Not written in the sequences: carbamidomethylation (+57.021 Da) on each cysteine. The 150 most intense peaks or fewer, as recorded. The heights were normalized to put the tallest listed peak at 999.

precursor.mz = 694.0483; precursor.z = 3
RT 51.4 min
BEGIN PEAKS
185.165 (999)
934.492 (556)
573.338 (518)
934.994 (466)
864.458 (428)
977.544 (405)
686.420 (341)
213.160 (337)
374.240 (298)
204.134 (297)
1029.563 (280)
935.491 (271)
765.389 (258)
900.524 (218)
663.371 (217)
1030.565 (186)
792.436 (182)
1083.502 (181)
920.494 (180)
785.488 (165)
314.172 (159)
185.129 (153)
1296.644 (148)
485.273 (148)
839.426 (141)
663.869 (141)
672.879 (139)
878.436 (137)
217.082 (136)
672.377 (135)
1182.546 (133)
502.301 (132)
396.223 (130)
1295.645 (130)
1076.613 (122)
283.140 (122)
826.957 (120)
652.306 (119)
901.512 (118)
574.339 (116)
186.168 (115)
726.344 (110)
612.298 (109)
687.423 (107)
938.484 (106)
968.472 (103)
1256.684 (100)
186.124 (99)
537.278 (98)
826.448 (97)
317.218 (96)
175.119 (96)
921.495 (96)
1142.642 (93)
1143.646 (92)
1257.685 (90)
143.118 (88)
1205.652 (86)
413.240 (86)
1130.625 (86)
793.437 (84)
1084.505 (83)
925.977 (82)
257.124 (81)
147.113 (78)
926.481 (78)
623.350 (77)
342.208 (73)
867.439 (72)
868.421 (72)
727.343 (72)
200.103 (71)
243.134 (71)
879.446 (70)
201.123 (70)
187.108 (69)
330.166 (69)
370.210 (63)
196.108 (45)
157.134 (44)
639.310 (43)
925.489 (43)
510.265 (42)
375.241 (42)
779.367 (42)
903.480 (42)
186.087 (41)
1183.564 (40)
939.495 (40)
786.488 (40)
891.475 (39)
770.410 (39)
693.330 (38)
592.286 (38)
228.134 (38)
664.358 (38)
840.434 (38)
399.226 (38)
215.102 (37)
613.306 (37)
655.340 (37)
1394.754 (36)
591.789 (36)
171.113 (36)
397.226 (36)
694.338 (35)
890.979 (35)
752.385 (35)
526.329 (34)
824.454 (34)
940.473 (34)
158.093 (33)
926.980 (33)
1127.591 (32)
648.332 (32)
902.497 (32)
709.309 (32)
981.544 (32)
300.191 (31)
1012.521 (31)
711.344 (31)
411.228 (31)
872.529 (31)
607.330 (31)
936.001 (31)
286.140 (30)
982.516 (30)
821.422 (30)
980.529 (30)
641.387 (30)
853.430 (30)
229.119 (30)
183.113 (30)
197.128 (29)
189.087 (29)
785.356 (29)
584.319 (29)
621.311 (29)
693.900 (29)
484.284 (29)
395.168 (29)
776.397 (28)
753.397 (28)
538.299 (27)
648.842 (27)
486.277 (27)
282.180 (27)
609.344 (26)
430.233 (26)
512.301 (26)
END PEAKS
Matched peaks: 143.12: int GI-CO | 147.11: y1 | 157.13: int IA-CO | 158.09: int QG-CO | 171.11: int GI | 183.11: int IS-H2O | 185.13: int IA | 185.17: a2 | 186.09: int QG | 186.12: y2-H2O | 186.17: a2 M+1 | 187.11: y2-NH3 | 189.09: int SE-CO | 200.10: int AQ | 201.12: int IS | 204.13: y2 | 213.16: b2 | 215.10: int DV | 217.08: int SE | 228.13: int NI | 243.13: int EL | 257.12: int AQG | 282.18: b3-H2O | 283.14: int N(-17.03)GK | 300.19: b3 | 317.22: y3 | 330.17: int ISE | 370.21: int IAQG | 374.24: y4 | 375.24: y4 M+1 | 396.22: int LN(-17.03)GK | 397.23: int LN(-17.03)GK M+1 | 399.23: int DVIA | 411.23: b4-H2O | 485.27: y5-NH3 | 486.28: y5-NH3 M+1 | 502.30: y5 | 573.34: y6 | 574.34: y6 M+1 | 648.33: b12^2 | 686.42: y7 | 687.42: y7 M+1 | 785.49: y8 | 786.49: y8 M+1 | 824.45: b8 | 826.45: y16^2 | 890.98: y17^2 | 891.48: y17^2 M+1 | 900.52: y9 | 920.49: b9-H2O | 921.50: b9-H2O M+1 | 925.49: y18-H2O^2 | 925.98: y18-NH3^2 | 926.48: y18-NH3^2 M+1 | 926.98: y18-NH3^2 M+2 | 934.49: y18^2 | 934.99: y18^2 M+1 | 935.49: y18^2 M+2 | 938.48: b9 | 939.50: b9 M+1 | 982.52: y19-NH3^2 | 1012.52: y10-NH3 | 1029.56: y10 | 1030.57: y10 M+1 | 1142.64: y11 | 1143.65: y11 M+1 | 1256.68: y12 | 1257.69: y12 M+1 | 1295.65: b12 | 1296.64: b12 M+1
Call: VISELN(-17.03)GKNIEDVIAQGIGK (70%); alternatively something unlisted (30%)
Observed mass: 2079.123 Da

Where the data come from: The sample derives from Homo sapiens. Conditions of this sample: strain: HEK293T; material: cells; treatment: paclitaxel (mitotic arrest); time: mitosis; medium: DMEM with 10% fetal bovine serum; extract: anti-FLAG immunoprecipitation, in-gel digest. For digestion, trypsin was used. Data were collected with HCD fragmentation on Q Exactive HF.